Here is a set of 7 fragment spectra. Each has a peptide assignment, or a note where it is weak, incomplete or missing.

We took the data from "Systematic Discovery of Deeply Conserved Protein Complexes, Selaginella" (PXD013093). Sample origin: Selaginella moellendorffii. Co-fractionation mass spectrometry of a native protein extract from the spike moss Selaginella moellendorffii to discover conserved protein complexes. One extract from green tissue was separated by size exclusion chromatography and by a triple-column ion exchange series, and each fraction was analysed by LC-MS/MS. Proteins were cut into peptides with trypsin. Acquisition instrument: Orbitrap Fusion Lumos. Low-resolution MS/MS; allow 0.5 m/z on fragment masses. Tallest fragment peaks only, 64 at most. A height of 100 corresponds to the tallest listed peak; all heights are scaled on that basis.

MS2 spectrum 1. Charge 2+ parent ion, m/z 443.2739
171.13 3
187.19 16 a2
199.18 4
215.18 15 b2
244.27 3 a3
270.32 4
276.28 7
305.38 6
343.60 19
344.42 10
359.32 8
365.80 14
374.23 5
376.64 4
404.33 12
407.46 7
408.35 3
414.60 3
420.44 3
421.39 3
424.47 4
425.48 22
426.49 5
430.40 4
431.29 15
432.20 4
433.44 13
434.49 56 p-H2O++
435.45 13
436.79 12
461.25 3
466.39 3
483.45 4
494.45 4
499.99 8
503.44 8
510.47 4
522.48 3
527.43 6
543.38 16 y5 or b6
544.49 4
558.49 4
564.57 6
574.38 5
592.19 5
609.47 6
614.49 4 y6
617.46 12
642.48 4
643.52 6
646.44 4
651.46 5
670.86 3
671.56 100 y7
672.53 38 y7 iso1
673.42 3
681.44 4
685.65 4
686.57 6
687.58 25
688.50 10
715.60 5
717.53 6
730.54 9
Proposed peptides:
#1 TLGAVTPVK (0.95)
Modified residues: none
Share of listed intensity explained: 39%
Order not shown by the fragments: T1-L2, A4-K9

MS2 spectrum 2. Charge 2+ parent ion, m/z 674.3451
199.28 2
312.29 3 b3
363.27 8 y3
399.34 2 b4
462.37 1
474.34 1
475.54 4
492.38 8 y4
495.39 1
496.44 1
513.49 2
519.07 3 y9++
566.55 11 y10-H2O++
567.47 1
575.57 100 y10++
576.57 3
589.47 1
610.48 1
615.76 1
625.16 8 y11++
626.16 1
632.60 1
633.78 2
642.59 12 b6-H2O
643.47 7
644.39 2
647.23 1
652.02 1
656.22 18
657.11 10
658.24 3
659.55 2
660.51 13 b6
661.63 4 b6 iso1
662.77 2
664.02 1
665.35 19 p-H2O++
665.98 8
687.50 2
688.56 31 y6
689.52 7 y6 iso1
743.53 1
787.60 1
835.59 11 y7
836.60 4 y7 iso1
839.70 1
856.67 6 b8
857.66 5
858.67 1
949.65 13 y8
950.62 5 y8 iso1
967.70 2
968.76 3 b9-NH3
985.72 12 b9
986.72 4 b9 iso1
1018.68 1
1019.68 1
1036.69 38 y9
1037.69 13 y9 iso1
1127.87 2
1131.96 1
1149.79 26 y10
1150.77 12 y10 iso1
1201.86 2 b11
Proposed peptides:
#1 VVLSNM[+15.9949]PVESEK (0.99)
Modified residues: oxidation on M6
Share of listed intensity explained: 79%
Order not shown by the fragments: P7-V8, S10-E11

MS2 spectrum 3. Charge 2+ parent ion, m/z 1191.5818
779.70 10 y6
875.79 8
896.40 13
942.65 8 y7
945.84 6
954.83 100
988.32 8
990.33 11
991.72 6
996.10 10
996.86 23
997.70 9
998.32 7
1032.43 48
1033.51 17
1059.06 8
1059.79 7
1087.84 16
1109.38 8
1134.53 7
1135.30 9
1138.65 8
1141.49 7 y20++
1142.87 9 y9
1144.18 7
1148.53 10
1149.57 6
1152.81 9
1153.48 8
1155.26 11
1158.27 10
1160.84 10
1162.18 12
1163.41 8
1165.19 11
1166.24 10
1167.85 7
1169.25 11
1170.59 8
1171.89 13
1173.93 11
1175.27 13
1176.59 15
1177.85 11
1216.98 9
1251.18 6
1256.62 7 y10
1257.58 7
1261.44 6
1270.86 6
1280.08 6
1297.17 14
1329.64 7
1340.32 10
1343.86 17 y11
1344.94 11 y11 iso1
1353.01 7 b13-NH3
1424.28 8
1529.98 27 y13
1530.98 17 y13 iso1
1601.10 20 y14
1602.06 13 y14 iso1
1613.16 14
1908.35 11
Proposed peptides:
#1 TPITQQLAGESNEAYAEYQLR (0.90)
Modified residues: none
Share of listed intensity explained: 20%
Order not shown by the fragments: P2-L7, G9-E10, E13-A14, A16-R21

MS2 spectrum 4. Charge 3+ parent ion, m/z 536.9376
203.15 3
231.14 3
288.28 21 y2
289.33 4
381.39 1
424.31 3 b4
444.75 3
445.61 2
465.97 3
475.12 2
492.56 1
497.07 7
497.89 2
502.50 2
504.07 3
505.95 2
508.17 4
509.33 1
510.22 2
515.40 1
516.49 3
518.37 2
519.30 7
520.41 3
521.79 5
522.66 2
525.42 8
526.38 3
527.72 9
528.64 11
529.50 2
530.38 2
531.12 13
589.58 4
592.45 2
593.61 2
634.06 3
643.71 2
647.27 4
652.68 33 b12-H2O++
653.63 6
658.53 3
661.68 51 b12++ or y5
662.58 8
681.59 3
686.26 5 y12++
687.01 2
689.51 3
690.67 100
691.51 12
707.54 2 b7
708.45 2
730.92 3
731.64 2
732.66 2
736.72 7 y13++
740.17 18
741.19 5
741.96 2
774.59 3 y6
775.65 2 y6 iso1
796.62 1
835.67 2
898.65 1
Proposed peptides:
#1 HTGQPADKIEEDIR (0.95)
Modified residues: none
Share of listed intensity explained: 29%
Order not shown by the fragments: G3-Q4, P5-D7, I9-D12, I13-R14

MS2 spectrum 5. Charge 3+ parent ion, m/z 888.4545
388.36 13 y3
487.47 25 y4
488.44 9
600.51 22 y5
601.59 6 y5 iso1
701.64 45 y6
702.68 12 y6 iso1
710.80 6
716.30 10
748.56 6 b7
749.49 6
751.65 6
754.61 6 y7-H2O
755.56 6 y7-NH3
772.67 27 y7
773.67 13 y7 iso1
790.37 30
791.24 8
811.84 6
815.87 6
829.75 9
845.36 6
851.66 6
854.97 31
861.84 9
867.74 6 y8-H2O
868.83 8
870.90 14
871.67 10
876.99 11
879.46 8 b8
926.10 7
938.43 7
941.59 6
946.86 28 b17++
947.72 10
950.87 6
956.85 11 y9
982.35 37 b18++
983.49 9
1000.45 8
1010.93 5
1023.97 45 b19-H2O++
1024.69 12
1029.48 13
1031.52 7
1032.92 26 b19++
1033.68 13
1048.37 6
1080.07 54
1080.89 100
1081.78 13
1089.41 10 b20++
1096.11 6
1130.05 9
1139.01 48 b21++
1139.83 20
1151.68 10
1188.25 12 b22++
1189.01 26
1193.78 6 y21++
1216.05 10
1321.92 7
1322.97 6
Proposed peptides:
#1 GGYPLM[+15.9949]IMAEEIEQEALATLVVNR (0.75)
#2 GGYPLMIM[+15.9949]AEEIEQEALATLVVNR (0.25)

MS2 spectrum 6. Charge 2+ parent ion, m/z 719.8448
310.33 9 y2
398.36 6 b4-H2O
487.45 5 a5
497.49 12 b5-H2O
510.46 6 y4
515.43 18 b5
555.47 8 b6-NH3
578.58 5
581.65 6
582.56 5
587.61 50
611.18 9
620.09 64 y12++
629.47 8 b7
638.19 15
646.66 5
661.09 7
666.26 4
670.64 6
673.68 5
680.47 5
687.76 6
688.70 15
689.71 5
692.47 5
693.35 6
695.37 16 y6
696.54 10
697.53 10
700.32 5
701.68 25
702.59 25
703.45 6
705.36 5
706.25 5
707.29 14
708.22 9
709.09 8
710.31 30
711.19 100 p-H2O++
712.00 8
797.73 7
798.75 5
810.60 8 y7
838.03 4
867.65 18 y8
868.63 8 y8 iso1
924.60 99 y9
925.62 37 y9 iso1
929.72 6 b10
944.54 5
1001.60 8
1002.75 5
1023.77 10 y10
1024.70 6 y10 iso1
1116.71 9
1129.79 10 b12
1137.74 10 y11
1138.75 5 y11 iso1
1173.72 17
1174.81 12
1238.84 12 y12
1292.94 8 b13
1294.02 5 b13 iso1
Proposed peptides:
#1 TVTNVGGDGQAEYK (0.99)
Modified residues: none
Share of listed intensity explained: 56%
Order not shown by the fragments: T1-V2, G9-Q10, A11-E12

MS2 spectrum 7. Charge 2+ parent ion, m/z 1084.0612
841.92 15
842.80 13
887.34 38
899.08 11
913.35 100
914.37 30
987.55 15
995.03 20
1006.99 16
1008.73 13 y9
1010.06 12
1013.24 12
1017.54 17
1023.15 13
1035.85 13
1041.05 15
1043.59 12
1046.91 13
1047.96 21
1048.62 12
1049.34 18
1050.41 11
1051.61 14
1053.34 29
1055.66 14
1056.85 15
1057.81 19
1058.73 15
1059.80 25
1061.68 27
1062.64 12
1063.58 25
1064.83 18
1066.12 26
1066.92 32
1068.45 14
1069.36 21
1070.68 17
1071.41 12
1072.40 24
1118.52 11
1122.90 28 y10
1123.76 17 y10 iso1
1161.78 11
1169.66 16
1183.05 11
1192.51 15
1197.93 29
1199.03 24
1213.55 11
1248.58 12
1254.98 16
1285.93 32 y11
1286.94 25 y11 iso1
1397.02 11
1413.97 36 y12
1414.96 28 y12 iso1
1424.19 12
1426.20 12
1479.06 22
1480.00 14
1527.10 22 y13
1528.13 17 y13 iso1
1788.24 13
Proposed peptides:
#1 SAGLQALIQYNNQQSAVYAK (0.90)
Modified residues: none
Share of listed intensity explained: 17%
Order not shown by the fragments: S1-L7, N12-K20